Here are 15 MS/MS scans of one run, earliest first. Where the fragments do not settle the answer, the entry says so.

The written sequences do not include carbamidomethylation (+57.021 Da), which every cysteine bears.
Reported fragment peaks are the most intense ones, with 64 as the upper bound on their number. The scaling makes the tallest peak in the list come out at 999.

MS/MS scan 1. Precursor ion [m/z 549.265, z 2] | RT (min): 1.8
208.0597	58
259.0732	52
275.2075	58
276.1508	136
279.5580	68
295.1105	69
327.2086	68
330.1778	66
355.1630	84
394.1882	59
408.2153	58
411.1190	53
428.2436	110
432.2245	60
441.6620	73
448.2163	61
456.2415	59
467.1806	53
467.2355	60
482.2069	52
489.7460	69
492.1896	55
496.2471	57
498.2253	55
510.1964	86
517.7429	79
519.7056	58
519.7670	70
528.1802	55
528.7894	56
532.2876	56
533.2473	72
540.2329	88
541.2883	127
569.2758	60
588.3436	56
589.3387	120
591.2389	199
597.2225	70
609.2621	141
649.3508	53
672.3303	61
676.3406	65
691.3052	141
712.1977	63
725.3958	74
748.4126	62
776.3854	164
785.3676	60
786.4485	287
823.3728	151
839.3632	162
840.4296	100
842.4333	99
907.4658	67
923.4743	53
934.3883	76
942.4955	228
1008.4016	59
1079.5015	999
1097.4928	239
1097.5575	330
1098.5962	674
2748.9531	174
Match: QEDHVVNEK - probable
Chemical formula: C45H72N14O18
Fragment ions:
- b5, 609.2621
- b6-NH3, 691.3052
- y2, 276.1508
- y7, 840.4296
- b4, 510.1964
- b8-NH3, 934.3883
- y6, 725.3958
- y5, 588.3436
- b4-H2O, 492.1896

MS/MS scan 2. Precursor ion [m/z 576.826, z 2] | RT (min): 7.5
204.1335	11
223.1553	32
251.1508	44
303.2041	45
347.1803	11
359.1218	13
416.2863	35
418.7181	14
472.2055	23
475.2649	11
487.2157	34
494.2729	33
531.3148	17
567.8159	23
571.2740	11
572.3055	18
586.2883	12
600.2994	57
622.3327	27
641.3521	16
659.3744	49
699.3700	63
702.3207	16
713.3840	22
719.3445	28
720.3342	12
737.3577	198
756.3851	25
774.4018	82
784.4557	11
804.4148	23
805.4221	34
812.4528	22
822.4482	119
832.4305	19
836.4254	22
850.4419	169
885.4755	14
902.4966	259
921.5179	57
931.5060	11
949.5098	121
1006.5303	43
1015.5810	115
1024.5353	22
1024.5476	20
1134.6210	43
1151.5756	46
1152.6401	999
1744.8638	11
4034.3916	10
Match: HLKDQDIVGK - secure
Chemical formula: C50H85N15O16
Fragment ions:
- p, 1152.6401
- y8, 902.4966
- b6, 737.3577
- b7, 850.4419
- b8, 949.5098
- a7, 822.4482
- y9, 1015.5810
- y7, 774.4018
- a8, 921.5179
- y6, 659.3744
- y3, 303.2041
- b2, 251.1508
- b9, 1006.5303
- y4, 416.2863
- KDQD internal, 487.2157
- b4, 494.2729
- a2, 223.1553
- b6-H2O, 719.3445
- b5, 622.3327
- y7-H2O, 756.3851
- DQDI internal, 472.2055
- p-H2O²⁺, 567.8159
- b7-H2O, 832.4305
- y5, 531.3148
- y8-NH3, 885.4755
- DQD internal, 359.1218
- b6-NH3, 720.3342
- b8-H2O, 931.5060
- y2, 204.1335
- b8²⁺, 475.2649

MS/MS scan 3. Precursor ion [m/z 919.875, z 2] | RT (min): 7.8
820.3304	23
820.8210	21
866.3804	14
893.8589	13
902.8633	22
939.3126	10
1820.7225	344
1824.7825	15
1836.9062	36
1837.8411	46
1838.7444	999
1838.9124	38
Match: QAKEEEDNHMEYCR - uncertain
Fragment ions:
- p, 1838.7444
- y12²⁺, 820.3304

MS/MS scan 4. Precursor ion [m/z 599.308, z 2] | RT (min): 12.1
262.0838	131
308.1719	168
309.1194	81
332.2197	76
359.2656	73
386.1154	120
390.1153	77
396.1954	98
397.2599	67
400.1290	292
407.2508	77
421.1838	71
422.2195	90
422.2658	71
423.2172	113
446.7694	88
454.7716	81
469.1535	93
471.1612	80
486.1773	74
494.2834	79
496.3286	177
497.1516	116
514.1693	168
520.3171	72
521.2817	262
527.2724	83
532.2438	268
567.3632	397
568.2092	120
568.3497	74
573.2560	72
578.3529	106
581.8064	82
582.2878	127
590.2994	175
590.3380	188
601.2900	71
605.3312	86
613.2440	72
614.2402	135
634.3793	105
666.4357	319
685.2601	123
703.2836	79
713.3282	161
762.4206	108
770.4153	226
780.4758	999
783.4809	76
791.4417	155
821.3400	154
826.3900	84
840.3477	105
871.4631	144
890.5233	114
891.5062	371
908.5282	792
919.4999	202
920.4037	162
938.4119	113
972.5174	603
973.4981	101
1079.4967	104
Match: ECQNVAHVIK - secure
Chemical formula: C50H84N16O16S
Fragment ions:
- y7, 780.4758
- y8, 908.5282
- y5, 567.3632
- y8-NH3, 891.5062
- y6, 666.4357
- b3-H2O, 400.1290
- y4, 496.3286
- p-H2O²⁺, 590.2994
- VAH internal, 308.1719
- b4-H2O, 514.1693
- b8-H2O, 920.4037
- b7-H2O, 821.3400
- a2, 262.0838
- b6-NH3, 685.2601
- b8, 938.4119
- NVAH internal, 422.2195
- y8²⁺, 454.7716
- y3, 359.2656
- b5-H2O, 613.2440

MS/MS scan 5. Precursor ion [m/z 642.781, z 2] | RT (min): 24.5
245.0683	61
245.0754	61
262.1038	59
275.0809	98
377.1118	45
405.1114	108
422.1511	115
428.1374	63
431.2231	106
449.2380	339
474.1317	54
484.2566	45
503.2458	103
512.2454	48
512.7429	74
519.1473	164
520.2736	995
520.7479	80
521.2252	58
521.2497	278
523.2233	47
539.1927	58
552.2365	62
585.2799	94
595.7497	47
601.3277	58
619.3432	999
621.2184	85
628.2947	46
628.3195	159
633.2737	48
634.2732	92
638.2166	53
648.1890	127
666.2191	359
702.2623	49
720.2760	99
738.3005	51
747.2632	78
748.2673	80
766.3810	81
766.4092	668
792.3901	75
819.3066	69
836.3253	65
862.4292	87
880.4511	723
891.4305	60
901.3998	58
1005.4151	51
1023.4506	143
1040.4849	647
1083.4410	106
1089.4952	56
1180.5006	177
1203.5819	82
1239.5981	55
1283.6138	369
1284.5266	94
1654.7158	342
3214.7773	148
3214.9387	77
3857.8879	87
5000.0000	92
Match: DECNFVASTNK - secure
Chemical formula: C52H81N15O21S
Fragment ions:
- y6, 619.3432
- y5, 520.2736
- y8, 880.4511
- y7, 766.4092
- y9, 1040.4849
- b5, 666.2191
- y4, 449.2380
- b4, 519.1473
- y9-NH3, 1023.4506
- CNF internal, 422.1511
- b3, 405.1114
- y4-H2O, 431.2231
- y5-NH3, 503.2458
- CN internal, 275.0809
- p-NH3²⁺, 634.2732
- y8-H2O, 862.4292
- y9²⁺, 520.7479
- b6-NH3, 748.2673
- b7-NH3, 819.3066
- b7, 836.3253
- b2, 245.0754
- y6-H2O, 601.3277
- a3, 377.1118

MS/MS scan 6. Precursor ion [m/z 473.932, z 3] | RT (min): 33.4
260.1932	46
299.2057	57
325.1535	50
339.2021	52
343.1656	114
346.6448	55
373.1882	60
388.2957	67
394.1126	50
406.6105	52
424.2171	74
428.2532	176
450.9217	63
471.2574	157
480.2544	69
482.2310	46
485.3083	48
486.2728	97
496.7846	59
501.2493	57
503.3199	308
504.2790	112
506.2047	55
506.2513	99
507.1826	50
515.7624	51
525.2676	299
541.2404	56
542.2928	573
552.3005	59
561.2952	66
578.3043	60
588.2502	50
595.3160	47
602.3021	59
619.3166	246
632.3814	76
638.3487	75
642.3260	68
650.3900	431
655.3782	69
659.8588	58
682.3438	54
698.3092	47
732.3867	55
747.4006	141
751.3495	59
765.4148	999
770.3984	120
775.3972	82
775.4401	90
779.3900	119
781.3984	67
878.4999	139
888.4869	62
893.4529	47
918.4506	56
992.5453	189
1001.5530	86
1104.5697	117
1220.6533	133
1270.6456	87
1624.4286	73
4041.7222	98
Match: AKVENIDFDKLK - secure
Chemical formula: C64H106N16O20
Fragment ions:
- y6, 765.4148
- b5, 542.2928
- y5, 650.3900
- y4, 503.3199
- b5-NH3, 525.2676
- y8, 992.5453
- b4, 428.2532
- KVEN internal, 471.2574
- y6-H2O, 747.4006
- y7, 878.4999
- y10, 1220.6533
- b7, 770.3984
- y9-NH3, 1104.5697
- FDKL internal, 504.2790
- y5-H2O, 632.3814
- b6-NH3, 638.3487
- b6, 655.3782
- y3, 388.2957
- y9²⁺, 561.2952
- y9-H2O²⁺, 552.3005
- b3, 299.2057
- y4-H2O, 485.3083
- y2, 260.1932

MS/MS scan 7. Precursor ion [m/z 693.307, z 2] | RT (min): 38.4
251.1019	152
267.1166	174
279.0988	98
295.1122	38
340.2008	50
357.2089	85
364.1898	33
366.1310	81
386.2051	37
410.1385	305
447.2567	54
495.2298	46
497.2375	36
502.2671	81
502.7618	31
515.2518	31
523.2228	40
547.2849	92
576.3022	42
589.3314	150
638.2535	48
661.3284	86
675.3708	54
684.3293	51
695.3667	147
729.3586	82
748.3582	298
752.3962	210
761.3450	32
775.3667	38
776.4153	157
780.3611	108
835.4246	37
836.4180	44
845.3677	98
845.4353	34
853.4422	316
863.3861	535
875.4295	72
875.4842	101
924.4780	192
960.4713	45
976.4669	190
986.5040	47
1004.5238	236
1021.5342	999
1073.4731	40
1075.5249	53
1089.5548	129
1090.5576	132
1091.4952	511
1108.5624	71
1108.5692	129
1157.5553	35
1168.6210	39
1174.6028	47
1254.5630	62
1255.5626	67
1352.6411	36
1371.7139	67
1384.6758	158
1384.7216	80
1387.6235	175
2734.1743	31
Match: MYDIDSNGSIDR - secure
Chemical formula: C56H88N16O23S
Fragment ions:
- y8, 863.3861
- y10, 1091.4952
- b3, 410.1385
- y7, 748.3582
- y9, 976.4669
- a2, 267.1166
- y8-H2O, 845.3677
- y5, 547.2849
- y6, 661.3284
- y11 iso1, 1255.5626
- y11, 1254.5630
- b5, 638.2535
- a4, 495.2298
- b4, 523.2228
- b2, 295.1122
- y3-NH3, 386.2051

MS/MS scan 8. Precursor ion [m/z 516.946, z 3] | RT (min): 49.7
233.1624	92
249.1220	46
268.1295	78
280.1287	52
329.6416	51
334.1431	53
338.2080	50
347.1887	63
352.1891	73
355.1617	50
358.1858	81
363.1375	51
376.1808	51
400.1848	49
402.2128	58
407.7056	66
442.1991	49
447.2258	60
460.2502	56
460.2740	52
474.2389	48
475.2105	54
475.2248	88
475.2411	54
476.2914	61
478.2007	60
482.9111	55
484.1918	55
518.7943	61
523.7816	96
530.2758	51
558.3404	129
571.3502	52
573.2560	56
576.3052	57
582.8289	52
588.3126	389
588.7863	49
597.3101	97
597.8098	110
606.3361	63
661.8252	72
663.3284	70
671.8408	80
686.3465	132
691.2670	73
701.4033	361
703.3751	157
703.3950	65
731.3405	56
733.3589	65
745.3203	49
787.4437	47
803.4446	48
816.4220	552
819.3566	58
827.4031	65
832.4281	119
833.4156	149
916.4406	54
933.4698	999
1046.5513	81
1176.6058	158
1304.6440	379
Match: LLEFLTEQGKNEK - secure
Chemical formula: C69H113N17O23
Fragment ions:
- y8, 933.4698
- y10-H2O²⁺, 588.3126
- y11-H2O, 1304.6440
- y10-NH3, 1176.6058
- y6, 703.3751
- y6-NH3, 686.3465
- y7, 832.4281
- y10²⁺ iso1, 597.8098
- y10²⁺, 597.3101
- y9²⁺, 523.7816
- y9, 1046.5513
- y6²⁺, 352.1891
- y11²⁺, 661.8252
- y7-H2O²⁺, 407.7056
- y8-NH3, 916.4406
- b3-H2O, 338.2080

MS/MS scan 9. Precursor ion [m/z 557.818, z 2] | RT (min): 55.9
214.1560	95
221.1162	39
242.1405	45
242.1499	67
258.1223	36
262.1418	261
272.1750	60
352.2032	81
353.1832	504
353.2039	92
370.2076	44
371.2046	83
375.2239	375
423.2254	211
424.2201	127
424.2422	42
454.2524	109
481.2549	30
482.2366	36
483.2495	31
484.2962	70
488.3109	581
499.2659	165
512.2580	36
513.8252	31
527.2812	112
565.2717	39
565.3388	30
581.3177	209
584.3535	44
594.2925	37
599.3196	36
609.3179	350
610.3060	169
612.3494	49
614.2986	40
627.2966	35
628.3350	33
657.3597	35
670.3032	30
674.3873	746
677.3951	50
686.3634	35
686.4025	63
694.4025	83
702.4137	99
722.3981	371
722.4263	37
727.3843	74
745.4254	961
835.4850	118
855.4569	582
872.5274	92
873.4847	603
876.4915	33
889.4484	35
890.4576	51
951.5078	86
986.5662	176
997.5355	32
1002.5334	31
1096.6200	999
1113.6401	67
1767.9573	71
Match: QIQAWLLDK - secure
Chemical formula: C52H83N13O14
Fragment ions:
- y6, 745.4254
- y5, 674.3873
- y7, 873.4847
- y4, 488.3109
- b3-NH3, 353.1832
- y3, 375.2239
- b6-H2O, 722.3981
- b5-H2O, 609.3179
- y2, 262.1418
- y8, 986.5662
- IQAW internal, 499.2659
- b4-NH3, 424.2201
- b7-H2O, 835.4850
- a2, 214.1560
- b2, 242.1499
- b3, 370.2076
- AW internal, 258.1223
- y5-NH3, 657.3597

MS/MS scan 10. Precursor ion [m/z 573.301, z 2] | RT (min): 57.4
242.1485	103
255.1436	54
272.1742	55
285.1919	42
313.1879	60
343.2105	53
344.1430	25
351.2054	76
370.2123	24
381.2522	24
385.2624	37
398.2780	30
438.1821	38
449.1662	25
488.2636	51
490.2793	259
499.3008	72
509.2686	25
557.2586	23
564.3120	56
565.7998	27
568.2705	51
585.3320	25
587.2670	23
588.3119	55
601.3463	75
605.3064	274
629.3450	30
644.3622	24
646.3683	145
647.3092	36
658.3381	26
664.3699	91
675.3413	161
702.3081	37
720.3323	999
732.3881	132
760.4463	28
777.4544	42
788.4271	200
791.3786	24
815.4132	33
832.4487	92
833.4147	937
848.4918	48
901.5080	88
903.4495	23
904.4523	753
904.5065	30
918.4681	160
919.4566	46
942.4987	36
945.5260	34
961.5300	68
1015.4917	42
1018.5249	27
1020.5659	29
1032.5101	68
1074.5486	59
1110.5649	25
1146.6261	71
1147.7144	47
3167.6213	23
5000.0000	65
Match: AGLAIDDFAPR - secure
Chemical formula: C51H80N14O16
Fragment ions:
- y6, 720.3323
- y7, 833.4147
- y8, 904.4523
- y5, 605.3064
- y4, 490.2793
- b3, 242.1485
- b4, 313.1879
- y10, 1074.5486
- y2, 272.1742
- y2-NH3, 255.1436
- y3, 343.2105
- a4, 285.1919
- y7-H2O, 815.4132
- y9²⁺, 509.2686
- DDFA internal, 449.1662
- IDD internal, 344.1430

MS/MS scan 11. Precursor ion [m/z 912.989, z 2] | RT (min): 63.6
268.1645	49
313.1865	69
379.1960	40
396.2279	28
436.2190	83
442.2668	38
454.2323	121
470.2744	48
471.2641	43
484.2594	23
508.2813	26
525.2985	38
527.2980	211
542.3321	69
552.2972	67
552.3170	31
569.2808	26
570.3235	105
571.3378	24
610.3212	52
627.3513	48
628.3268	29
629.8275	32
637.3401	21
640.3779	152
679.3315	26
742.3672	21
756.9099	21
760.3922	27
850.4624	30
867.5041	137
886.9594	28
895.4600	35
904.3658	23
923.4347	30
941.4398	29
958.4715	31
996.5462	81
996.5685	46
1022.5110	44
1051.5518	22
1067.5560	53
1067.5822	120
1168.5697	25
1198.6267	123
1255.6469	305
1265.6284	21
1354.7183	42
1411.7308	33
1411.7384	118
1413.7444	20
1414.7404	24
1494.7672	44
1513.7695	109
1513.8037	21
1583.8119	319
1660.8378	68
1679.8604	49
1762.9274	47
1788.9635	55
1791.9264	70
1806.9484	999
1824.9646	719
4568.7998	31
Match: QLATGVGMAENLIGHVSK - secure
Chemical formula: C78H133N23O25S
Fragment ions:
- p, 1824.9646
- y16, 1583.8119
- y12, 1255.6469
- y5, 527.2980
- y6, 640.3779
- y8, 867.5041
- y11, 1198.6267
- b5-NH3, 454.2323
- y10, 1067.5822
- y14, 1411.7384
- b6, 570.3235
- y9, 996.5462
- b3, 313.1865
- a6, 542.3321
- b17-H2O, 1660.8378
- b7-NH3, 610.3212
- y17-NH3, 1679.8604
- b7, 627.3513
- y4, 470.2744
- y15-H2O, 1494.7672
- b5, 471.2641
- y13, 1354.7183
- y10-H2O²⁺, 525.2985
- b10, 958.4715
- b6-H2O, 552.3170
- b10-NH3, 941.4398
- y12²⁺, 628.3268
- b4-H2O, 396.2279
- b12-NH3, 1168.5697
- y15²⁺, 756.9099

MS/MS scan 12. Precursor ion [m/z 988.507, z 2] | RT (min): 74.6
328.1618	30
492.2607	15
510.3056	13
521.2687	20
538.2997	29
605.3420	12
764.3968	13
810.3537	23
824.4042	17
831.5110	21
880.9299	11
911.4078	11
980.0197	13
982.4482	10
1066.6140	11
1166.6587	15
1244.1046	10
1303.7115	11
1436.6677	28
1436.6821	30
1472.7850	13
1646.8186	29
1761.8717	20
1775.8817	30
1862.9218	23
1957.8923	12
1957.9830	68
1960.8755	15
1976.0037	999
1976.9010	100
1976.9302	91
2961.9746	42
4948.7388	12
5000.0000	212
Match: LSGGGDWHTAYLLIYGPR - probable
Chemical formula: C92H134N24O25
Fragment ions:
- p, 1976.0037
- y16, 1775.8817
- y17, 1862.9218
- b8, 810.3537
- y7, 831.5110
- b15²⁺, 824.4042
- y4, 492.2607
- y10, 1166.6587
- y12-NH3, 1472.7850
- y5, 605.3420
- b9, 911.4078
- y11, 1303.7115
- b10, 982.4482

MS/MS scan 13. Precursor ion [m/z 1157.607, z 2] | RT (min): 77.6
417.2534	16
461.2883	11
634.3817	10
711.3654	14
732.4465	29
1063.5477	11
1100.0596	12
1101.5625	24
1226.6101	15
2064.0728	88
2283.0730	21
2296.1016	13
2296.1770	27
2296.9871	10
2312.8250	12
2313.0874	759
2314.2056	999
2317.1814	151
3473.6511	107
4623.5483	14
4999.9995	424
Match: IHPISAVQIEYSPFSLDIER - probable
Chemical formula: C106H164N26O32
Fragment ions:
- p, 2314.2056
- y18, 2064.0728
- y10, 1226.6101
- b4, 461.2883
- y9, 1063.5477

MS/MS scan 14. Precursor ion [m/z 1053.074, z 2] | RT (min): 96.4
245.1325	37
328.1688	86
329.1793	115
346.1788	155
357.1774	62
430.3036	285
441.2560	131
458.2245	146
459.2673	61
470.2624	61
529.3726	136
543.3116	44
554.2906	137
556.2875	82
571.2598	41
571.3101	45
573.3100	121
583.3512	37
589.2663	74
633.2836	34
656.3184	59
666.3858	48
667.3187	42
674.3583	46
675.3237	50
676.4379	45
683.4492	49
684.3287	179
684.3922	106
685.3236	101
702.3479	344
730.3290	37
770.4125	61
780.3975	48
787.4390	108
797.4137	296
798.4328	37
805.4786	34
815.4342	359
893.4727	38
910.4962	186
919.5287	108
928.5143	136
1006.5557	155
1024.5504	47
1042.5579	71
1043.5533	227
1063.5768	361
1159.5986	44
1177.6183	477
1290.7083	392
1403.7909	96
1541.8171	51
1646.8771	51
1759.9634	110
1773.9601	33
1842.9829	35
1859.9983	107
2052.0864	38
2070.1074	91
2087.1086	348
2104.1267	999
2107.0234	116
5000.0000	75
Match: LMTINEIINGSNEFVGLLK - secure
Chemical formula: C94H157N23O29S
Fragment ions:
- y11, 1177.6183
- y12, 1290.7083
- y10, 1063.5768
- b7, 815.4342
- b6, 702.3479
- b7-H2O, 797.4137
- y4, 430.3036
- b8-H2O, 910.4962
- b6-H2O, 684.3287
- b3, 346.1788
- y9, 1006.5557
- TINE internal, 458.2245
- b8, 928.5143
- y5, 529.3726
- b4-H2O, 441.2560
- b5, 573.3100
- y16, 1759.9634
- a7, 787.4390
- y8, 919.5287
- b6-NH3, 685.3236
- y13, 1403.7909
- b3-H2O, 328.1688
- b5-NH3, 556.2875
- b9, 1042.5579
- INE internal, 357.1774
- INEI internal, 470.2624
- b4, 459.2673
- y15, 1646.8771
- b9-H2O, 1024.5504
- a6, 674.3583
- y6, 676.4379
- y11-H2O, 1159.5986
- b2, 245.1325
- y17-H2O, 1842.9829
- y7, 805.4786

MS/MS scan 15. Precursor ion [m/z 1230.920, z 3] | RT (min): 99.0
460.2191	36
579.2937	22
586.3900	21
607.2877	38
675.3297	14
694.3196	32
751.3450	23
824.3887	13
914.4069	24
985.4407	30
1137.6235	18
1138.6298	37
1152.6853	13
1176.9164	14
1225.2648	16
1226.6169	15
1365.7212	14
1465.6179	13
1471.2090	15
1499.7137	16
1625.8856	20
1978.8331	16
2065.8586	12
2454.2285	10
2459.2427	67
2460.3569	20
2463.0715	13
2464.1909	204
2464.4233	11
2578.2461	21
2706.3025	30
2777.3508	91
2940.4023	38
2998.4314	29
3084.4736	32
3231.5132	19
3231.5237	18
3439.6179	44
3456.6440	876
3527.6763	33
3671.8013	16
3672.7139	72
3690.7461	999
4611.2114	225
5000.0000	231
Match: YAPQFSGYAQQDSQEFMSFLLDGLHEDLNLVK - probable
Chemical formula: C167H244N40O53S
Fragment ions:
- p, 3690.7461
- y30, 3456.6440
- y24, 2777.3508
- y30-NH3, 3439.6179
- b5, 607.2877
- y25, 2940.4023
- b4, 460.2191
- y31, 3527.6763
- b6, 694.3196
- y27, 3084.4736
- y23, 2706.3025
- b9, 985.4407
- b8, 914.4069
- b7, 751.3450
- a5, 579.2937
- y5, 586.3900
- y22, 2578.2461
- y14, 1625.8856
- y28, 3231.5237
- y10, 1137.6235
- b17, 1978.8331
- b18, 2065.8586

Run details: The sample analysed here came from Adineta vaga. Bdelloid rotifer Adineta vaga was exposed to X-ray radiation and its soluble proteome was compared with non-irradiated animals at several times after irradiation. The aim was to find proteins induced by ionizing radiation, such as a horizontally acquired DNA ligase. Sample details: material: whole animal soluble protein extract. Enzyme: trypsin. Mass spectrometer: timsTOF Pro.